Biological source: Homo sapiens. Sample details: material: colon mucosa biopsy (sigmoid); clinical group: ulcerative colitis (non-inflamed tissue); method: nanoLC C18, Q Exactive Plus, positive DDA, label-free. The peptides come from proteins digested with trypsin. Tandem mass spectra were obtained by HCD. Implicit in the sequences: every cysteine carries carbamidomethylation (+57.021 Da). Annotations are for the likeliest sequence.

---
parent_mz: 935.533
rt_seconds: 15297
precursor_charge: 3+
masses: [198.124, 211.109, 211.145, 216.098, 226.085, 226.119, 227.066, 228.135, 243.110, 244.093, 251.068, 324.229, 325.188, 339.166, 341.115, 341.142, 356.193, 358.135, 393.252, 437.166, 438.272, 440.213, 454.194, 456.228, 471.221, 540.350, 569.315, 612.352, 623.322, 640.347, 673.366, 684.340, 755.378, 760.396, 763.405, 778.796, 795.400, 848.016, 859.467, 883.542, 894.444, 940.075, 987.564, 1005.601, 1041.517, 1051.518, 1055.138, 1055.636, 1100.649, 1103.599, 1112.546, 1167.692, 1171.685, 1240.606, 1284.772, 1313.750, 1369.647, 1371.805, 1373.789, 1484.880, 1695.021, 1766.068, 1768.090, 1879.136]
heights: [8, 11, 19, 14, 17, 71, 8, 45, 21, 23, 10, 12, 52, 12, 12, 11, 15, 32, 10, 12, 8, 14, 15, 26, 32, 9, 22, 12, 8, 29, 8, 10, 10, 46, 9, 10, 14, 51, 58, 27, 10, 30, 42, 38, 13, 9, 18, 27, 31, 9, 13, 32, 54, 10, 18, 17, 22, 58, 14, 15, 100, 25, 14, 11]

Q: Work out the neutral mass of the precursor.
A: 2803.577 Da = 3 × (m/z − 1.00728).

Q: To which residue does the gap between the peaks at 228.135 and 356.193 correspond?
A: The gap is 128.058, which matches glutamine (Q), residue mass 128.059.

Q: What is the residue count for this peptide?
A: Length: 25 residues.

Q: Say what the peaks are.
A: 673.366 (y5), 760.396 (y6), 859.467 (y7), 987.564 (y8), 1100.649 (y9), 1171.685 (y10), 1284.772 (y11), 1371.805 (y12), 1484.880 (y13), 1695.021 (y15), 848.016 (y15(2+)), 1766.068 (y16), 883.542 (y16(2+)), 1879.136 (y17), 940.075 (y17(2+)), 1005.601 (y18(2+)), 1055.138 (y19(2+)), 1167.692 (y21(2+)), 228.135 (b2), 356.193 (b3), 471.221 (b4), 795.400 (b7), 211.109 (b2-NH3), 339.166 (b3-NH3), 454.194 (b4-NH3), 198.124 (int. PQ-CO), 211.145 (int. PL), 216.098 (int. SQ), 226.119 (int. PQ), 243.110 (int. NQ), 244.093 (int. QD), 324.229 (int. PLI), 325.188 (int. PQV), 358.135 (int. NQD), 440.213 (int. DPQV), 456.228 (int. PQVM), 569.315 (int. PQVML), 640.347 (int. PQVMLA), 1055.636 (y19(2+) M+1)

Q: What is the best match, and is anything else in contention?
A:
* INQDPQVMLAPLISIALKVSQLQER | 0.99

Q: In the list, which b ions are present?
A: b2, b3, b4 and b7.

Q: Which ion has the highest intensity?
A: m/z 1695.021 corresponds to y15, i.e. the last 15 residues (PLISIALKVSQLQER), charge 1+.